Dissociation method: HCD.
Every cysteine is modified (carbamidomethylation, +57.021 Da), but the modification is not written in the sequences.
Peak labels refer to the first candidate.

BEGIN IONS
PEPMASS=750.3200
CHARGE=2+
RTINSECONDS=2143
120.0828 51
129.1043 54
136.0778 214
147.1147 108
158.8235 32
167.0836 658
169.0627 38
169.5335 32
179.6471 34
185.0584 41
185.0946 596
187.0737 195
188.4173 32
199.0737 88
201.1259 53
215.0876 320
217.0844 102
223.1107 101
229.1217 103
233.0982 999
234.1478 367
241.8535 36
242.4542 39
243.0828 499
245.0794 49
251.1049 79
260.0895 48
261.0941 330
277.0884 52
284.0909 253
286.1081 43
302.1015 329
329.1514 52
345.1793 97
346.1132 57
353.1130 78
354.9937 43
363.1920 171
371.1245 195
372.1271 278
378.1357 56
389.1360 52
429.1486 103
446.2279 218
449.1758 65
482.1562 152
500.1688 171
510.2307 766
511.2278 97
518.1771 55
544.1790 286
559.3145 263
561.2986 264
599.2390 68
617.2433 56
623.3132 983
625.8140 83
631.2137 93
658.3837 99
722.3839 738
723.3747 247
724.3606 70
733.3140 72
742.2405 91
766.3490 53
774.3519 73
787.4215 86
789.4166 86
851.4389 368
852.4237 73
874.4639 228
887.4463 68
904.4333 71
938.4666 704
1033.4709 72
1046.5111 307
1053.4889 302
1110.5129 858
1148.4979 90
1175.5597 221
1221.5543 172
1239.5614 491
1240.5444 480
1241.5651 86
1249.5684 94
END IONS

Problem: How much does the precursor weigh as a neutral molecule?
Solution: The value is 1498.625 Da, the product of (m/z − 1.00728) and 2.

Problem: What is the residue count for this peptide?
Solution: Residues: 13.

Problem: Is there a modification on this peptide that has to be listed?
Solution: Yes, oxidation on M10.

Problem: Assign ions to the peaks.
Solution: 233.0982 -> a2, 623.3132 -> y5, 1110.5129 -> y10, 510.2307 -> y4, 722.3839 -> y6, 938.4666 -> y8, 243.0828 -> b2-H2O, 1239.5614 -> y11, 234.1478 -> y2, 261.0941 -> b2, 302.1015 -> EGD internal, 1046.5111 -> y10-CH4SO, 1053.4889 -> y9, 544.1790 -> b5-H2O, 372.1271 -> b3-H2O, 559.3145 -> y5-CH4SO, 284.0909 -> EGD-H2O internal, 874.4639 -> y8-CH4SO, 1175.5597 -> y11-CH4SO, 446.2279 -> y4-CH4SO, 187.0737 -> EG internal, 1221.5543 -> y11-H2O, 363.1920 -> y3, 147.1147 -> y1, 229.1217 -> EV internal, 429.1486 -> b4-H2O, 217.0844 -> SE internal, 658.3837 -> y6-CH4SO, 345.1793 -> y3-H2O, 631.2137 -> b6-H2O, 199.0737 -> SE-H2O internal, 129.1043 -> y1-H2O, 201.1259 -> EV-CO internal, 389.1360 -> EGDS internal, 277.0884 -> M(+15.99)E internal, 260.0895 -> GDS internal, 169.0627 -> EG-H2O internal

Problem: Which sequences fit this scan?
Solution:
1. EMEGDSEVIM(+15.99)ESK [0.99]

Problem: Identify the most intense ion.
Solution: Assignment for m/z 233.0982: a2, i.e. the first 2 residues (EM), charge 1+, minus CO.